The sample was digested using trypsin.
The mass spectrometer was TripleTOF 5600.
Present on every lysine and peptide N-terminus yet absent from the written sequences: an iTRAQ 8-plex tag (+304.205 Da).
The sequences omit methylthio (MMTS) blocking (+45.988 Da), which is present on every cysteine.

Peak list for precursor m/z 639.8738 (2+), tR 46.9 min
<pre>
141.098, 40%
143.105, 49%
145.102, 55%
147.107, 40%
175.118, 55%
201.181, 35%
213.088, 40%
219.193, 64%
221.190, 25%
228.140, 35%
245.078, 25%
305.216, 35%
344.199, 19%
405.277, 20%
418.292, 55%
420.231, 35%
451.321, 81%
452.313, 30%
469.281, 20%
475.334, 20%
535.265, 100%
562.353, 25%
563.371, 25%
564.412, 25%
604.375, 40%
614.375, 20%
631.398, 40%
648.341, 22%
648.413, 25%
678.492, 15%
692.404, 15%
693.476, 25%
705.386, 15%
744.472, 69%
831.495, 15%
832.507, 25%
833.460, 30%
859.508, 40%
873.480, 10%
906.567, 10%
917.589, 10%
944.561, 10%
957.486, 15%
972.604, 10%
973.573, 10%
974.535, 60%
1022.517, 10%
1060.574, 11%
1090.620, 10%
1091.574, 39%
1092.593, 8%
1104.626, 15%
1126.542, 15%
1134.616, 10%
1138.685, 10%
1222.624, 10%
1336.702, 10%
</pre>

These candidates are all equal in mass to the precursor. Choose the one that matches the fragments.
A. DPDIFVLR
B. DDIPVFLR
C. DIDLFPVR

Answer: B
b and y ions matched to peaks: 4 for A, 8 for B and 6 for C.

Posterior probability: 0.95
Ions assigned: [(175.118, "y1"), (631.398, "y5"), (744.472, "y6"), (859.508, "y7"), (420.231, "b1"), (535.265, "b2"), (648.341, "b3"), (1104.626, "b7"), (614.375, "y5-NH3")]